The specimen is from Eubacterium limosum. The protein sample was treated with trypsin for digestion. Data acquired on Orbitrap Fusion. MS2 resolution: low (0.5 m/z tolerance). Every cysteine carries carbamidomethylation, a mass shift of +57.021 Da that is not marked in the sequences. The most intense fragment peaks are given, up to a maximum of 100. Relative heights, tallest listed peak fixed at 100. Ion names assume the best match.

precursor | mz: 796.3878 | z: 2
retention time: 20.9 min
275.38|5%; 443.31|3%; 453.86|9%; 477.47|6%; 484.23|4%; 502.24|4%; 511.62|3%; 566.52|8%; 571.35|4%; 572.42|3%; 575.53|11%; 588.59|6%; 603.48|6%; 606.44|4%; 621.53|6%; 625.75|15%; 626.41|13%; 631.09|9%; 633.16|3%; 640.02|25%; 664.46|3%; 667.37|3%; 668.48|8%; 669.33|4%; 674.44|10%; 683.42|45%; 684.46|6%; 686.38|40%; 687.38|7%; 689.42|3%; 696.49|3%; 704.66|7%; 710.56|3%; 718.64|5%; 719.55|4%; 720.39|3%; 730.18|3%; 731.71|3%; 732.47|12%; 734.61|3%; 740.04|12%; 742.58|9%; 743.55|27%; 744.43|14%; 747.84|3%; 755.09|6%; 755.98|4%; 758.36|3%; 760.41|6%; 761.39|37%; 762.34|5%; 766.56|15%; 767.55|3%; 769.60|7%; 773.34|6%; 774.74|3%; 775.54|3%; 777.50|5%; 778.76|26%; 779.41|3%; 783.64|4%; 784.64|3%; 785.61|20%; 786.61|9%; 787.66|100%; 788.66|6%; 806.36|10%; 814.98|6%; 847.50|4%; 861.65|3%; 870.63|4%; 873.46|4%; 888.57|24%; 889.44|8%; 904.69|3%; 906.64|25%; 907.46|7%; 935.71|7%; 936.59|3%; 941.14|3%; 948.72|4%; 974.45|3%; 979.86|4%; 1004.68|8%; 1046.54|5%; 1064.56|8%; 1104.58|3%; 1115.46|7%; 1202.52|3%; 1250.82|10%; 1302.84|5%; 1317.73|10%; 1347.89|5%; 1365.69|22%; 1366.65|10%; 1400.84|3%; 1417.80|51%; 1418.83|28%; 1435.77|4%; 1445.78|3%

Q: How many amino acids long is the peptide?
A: Residues: 14.

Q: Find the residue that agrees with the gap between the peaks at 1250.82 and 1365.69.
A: Observed difference: 114.87. Matching residue: aspartate (D). Residue mass: 115.03.

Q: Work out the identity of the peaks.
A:
y2 +KK: 275.38
y4 +SD: 477.47
y5 +E: 606.44
y7 +SL: 806.36
y8 +E: 935.71
y9 +E: 1064.56
y11 +GE: 1250.82
y11++: 625.75
y12 +D: 1365.69
y12++: 683.42
y13++ +I: 740.04
b8: 873.46
b10 +LE: 1115.46
b11 +S: 1202.52
b12 +D: 1317.73
b13 +K: 1445.78
y9-H2O: 1046.54
y12-H2O++: 674.44
a13: 1417.80
precursor-H2O++: 787.66
y8 isotope: 936.59
y12 isotope: 1366.65

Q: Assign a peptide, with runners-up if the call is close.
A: LIDGEEESLESDKK
Estimated probability: 0.99

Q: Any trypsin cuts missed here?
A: 1, after K13.